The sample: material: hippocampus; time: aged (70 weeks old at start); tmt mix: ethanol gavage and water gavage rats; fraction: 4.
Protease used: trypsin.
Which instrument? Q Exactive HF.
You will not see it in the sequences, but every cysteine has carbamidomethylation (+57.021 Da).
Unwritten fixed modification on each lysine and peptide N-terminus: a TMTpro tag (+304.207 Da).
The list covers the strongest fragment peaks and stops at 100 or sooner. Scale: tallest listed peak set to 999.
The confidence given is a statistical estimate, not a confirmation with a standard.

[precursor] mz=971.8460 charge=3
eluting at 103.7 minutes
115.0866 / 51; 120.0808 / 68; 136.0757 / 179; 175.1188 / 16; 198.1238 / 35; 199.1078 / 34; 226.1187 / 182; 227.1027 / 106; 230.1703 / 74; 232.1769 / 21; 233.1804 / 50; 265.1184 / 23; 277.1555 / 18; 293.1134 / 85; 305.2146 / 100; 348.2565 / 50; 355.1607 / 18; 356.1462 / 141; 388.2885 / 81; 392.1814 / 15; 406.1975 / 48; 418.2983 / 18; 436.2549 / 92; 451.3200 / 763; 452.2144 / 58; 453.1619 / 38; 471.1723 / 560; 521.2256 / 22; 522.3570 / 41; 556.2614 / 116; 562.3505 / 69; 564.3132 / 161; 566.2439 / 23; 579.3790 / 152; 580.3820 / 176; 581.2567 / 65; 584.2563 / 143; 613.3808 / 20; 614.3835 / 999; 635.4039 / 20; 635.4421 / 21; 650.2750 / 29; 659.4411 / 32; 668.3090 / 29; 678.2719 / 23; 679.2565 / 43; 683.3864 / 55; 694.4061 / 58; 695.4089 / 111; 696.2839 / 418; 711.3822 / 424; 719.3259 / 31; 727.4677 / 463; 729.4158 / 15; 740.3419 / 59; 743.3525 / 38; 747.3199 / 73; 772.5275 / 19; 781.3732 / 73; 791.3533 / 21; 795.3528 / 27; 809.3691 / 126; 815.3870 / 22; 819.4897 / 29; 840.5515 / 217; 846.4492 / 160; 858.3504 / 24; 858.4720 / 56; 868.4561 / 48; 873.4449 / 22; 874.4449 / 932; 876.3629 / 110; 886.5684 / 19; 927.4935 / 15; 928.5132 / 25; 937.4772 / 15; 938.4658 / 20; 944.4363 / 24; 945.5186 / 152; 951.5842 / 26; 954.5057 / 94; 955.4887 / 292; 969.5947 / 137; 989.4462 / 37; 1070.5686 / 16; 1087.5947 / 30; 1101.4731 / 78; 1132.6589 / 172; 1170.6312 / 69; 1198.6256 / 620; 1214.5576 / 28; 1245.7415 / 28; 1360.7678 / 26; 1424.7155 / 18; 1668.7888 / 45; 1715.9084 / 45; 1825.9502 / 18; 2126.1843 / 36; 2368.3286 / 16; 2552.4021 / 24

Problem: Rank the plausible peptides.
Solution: MQFYVPQPEEDIYELLYK
Assignment confidence: confident
Runners-up: n/a

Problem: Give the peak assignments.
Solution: 120.0808 = F immonium | 136.0757 = Y immonium | 198.1238 = int PQ-CO | 199.1078 = int PE-CO | 226.1187 = int PQ | 227.1027 = int PE | 265.1184 = int YE-CO | 277.1555 = int IY | 293.1134 = int YE | 305.2146 = intact tag | 355.1607 = int QPE | 356.1462 = int PEE | 392.1814 = int DIY | 406.1975 = int IYE | 436.2549 = b1 | 451.3200 = y1 | 452.2144 = int PQPE | 471.1723 = int PEED | 521.2256 = int EDIY | 564.3132 = b2 | 581.2567 = int PQPEE | 584.2563 = int PEEDI | 614.3835 = y2 | 683.3864 = a3 | 696.2839 = int PQPEED | 711.3822 = b3 | 727.4677 = y3 | 747.3199 = int PEEDIY | 840.5515 = y4 | 846.4492 = a4 | 874.4449 = b4 | 951.5842 = y5-H2O | 969.5947 = y5 | 1070.5686 = b6 | 1132.6589 = y6 | 1170.6312 = a7 | 1198.6256 = b7 | 1245.7415 = y7 | 1360.7678 = y8 | 1424.7155 = b9 | 1668.7888 = b11 | 1715.9084 = y11 | 1825.9502 = y12-H2O

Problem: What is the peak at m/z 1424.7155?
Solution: The identity of the m/z 1424.7155 peak is b9: the first 9 residues (MQFYVPQPE), charge 1+.